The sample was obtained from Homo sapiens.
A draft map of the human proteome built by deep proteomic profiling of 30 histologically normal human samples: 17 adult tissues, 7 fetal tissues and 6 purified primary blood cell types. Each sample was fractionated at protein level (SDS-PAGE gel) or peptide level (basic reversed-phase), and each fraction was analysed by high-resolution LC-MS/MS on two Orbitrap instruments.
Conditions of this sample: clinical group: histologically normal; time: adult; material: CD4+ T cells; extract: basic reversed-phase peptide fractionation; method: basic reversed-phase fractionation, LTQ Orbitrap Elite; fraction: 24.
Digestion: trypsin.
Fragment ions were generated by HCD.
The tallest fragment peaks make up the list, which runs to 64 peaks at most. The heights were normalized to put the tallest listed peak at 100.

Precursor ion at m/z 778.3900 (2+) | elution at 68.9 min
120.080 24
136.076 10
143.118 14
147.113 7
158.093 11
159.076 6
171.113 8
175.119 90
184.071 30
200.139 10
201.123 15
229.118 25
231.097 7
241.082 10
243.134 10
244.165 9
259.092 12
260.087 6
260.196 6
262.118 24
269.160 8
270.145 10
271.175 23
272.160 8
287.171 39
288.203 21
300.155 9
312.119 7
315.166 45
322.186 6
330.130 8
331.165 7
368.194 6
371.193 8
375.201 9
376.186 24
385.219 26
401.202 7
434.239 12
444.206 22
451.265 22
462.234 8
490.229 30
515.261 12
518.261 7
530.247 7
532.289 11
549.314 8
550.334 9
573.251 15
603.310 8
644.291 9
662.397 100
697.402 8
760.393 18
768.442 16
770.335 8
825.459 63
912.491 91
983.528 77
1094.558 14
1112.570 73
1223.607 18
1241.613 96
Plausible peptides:
1. [+43.0058]-TGIEEASGAFVYLR (prob. 99%)
PTMs: carbamylation on the N-terminus
Formula: C69H106N18O23
Calculated mass: 1554.7678 Da
Share of listed intensity explained: 69%
Bond coverage: 11 of 13
Source protein: Tyrosine-protein phosphatase non-receptor type 6 (PTPN6, P29350)
Residues: 197-210
Protein's organism: Homo sapiens
Neutral mass: 1554.765 Da
Peaks accounted for: 1241.613: y11; 912.491: y8; 175.119: y1; 983.528: y9; 1112.570: y10; 825.459: y7; 315.166: b3; 287.171: a3; 184.071: b2-H2O; 120.080: imm(F); 271.175: y2-NH3; 451.265: y3; 444.206: b4; 288.203: y2; 1223.607: y11-H2O; 768.442: y6; 573.251: b5; 143.118: internal GI-CO; 1094.558: y10-H2O; 259.092: internal EE; 434.239: y3-NH3; 158.093: y1-NH3; 241.082: internal EE-H2O; 136.076: imm(Y); 243.134: internal IE; 550.334: y4; 300.155: internal GIE; 644.291: b6; 375.201: internal GAFV; 330.130: internal EEA; 770.335: b8-H2O; 697.402: y5; 171.113: internal GI; 231.097: internal EE-CO; 312.119: internal EEA-H2O; 159.076: internal AS